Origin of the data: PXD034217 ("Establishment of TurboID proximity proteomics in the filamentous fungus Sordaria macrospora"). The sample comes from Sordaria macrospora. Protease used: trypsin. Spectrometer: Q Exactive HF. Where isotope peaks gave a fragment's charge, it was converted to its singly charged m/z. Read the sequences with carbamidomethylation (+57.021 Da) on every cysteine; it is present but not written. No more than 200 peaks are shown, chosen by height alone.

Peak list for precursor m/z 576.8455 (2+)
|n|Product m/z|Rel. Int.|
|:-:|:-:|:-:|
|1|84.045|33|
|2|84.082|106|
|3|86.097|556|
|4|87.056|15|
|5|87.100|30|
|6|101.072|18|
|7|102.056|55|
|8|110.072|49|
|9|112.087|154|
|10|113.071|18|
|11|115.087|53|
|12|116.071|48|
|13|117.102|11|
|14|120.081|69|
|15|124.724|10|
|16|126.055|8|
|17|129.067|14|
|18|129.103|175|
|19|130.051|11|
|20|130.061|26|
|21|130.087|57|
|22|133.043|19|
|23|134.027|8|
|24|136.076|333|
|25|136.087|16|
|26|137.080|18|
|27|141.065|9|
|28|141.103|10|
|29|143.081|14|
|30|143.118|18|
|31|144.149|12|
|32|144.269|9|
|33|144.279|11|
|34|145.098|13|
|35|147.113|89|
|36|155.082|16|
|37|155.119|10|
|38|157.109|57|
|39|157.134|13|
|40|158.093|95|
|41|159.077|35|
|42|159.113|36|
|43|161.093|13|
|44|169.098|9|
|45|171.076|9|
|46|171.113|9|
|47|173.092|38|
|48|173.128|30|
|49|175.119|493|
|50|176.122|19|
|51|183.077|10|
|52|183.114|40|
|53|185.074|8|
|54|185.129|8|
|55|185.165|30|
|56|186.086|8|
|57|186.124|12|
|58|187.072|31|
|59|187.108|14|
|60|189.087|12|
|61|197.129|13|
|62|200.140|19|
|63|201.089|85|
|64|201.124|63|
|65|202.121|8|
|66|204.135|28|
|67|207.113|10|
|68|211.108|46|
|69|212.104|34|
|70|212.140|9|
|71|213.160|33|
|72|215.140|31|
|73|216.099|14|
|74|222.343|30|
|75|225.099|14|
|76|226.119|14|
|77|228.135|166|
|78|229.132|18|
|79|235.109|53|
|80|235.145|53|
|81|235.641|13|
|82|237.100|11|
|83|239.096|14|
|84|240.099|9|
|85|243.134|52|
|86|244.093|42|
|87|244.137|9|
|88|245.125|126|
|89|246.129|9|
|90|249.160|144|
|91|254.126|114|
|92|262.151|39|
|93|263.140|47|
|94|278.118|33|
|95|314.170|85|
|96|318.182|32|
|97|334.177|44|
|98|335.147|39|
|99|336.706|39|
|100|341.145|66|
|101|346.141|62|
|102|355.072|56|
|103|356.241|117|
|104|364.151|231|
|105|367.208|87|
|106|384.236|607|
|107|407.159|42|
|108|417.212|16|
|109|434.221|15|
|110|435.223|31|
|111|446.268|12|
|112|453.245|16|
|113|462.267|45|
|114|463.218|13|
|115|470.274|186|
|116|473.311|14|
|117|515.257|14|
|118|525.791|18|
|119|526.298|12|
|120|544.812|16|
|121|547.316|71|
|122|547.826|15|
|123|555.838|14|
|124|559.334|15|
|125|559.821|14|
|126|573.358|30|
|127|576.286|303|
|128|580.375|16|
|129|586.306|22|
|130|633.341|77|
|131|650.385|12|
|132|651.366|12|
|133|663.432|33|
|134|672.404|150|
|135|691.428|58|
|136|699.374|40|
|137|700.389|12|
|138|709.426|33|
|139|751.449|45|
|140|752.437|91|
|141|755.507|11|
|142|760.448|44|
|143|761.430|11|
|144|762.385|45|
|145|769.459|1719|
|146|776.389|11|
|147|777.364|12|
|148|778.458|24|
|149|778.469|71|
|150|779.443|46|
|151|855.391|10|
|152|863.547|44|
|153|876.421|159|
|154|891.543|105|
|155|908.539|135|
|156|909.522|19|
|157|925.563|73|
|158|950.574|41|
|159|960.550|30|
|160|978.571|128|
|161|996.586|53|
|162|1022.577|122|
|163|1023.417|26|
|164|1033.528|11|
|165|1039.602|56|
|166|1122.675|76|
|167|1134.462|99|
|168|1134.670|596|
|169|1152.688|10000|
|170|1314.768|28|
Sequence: INRPPISLSR - secure
Modifications: none; Chemical formula: C50H89N17O14; Mass error: -0.9 ppm; Share of listed intensity explained: 73%; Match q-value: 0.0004; Organism: Sordaria macrospora; Neutral mass: 1151.676 Da; Residues the ladder does not order: P5-I6
Annotation: y1+ (175.12); y2+ (262.15); y4+ (462.27); y6+ (672.40); y6++ (336.71); y7+ (769.46); y8+ (925.56); y9+ (1039.60); b2+ (228.14); b3+ (384.24); b6+ (691.43); b7+ (778.46); b8+ (891.54); b9+ (978.57); y1-H2O+ (157.11); y1-NH3+ (158.09); y2-NH3+ (245.13); y7-H2O+ (751.45); y7-NH3+ (752.44); y8-NH3+ (908.54); y9-NH3+ (1022.58); b2-NH3+ (211.11); b3-NH3+ (367.21); b7-H2O+ (760.45); b7-NH3+ (761.43); a2+ (200.14); a3+ (356.24); a6+ (663.43); a8+ (863.55); a9+ (950.57); precursor+ (1152.69); imm L/I (86.10); imm N (87.06); imm R-NH3 (112.09); imm L/I M+1 (87.10); y1+ M+1 (176.12); y2-NH3+ M+1 (246.13)